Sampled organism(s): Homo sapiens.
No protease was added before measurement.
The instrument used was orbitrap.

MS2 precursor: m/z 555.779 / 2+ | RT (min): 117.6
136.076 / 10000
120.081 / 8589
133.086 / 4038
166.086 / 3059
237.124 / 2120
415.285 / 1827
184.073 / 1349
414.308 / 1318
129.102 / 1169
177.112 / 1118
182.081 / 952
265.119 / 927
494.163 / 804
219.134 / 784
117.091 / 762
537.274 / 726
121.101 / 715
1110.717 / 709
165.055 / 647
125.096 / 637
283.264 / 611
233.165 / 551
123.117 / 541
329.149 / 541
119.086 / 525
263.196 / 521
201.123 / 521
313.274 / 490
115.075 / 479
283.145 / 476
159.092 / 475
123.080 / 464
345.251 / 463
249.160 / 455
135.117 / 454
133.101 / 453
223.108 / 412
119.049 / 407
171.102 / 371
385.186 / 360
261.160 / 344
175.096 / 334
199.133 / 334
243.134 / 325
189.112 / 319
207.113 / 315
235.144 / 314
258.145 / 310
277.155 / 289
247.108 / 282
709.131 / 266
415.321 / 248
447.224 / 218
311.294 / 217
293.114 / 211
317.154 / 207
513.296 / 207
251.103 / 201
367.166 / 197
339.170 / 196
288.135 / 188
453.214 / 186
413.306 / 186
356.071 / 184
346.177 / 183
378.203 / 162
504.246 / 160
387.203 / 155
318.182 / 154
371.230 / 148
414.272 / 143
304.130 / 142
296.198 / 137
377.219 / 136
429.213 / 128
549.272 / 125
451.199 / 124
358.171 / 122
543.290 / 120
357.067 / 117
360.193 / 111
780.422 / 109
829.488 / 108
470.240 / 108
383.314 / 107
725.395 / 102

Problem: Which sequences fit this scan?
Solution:
#1 TYLSLGFYF | 0.85

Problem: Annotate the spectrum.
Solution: 136.076 immonium Y; 120.081 immonium F; 166.086 y1; 237.124 a2; 265.119 b2; 329.149 y2; 201.123 internal LS; 249.160 internal YL-CO; 258.145 internal SLG; 277.155 internal YL; 247.108 b2-H2O; 447.224 b4-H2O; 378.203 b3; 318.182 internal LGF; 371.230 internal LSLG; 360.193 b3-H2O

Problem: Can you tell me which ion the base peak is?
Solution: That peak, m/z 136.076, is immonium Y: the immonium ion of tyrosine.

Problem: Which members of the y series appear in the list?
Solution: y1 and y2.

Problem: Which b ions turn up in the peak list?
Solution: b2 and b3.